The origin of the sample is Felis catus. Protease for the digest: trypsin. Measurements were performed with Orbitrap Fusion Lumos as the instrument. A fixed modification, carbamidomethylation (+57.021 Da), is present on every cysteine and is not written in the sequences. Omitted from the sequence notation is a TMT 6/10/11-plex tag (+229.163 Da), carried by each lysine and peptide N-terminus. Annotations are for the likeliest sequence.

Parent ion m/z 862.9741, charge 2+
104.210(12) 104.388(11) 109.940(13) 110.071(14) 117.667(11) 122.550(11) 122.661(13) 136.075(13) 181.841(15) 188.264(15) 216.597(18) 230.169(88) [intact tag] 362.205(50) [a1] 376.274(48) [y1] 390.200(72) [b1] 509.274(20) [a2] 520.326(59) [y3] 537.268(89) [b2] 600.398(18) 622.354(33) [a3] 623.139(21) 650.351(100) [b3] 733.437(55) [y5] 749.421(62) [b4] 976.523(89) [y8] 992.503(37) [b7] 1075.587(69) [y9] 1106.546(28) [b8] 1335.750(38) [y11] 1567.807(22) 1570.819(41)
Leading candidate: CFIVGADNVGSK
ID confidence: 99%
Other candidates: nothing close
Modifications: only the fixed ones; Matched intensity: 79%; Bond coverage: 8 of 11; Source protein: Large ribosomal subunit protein uL10 (RPLP0, A0ABI7ZXW2); Taxon: Felis catus; Observed mass: 1723.934 Da; Residues the ladder does not order: G5-D7, G10-S11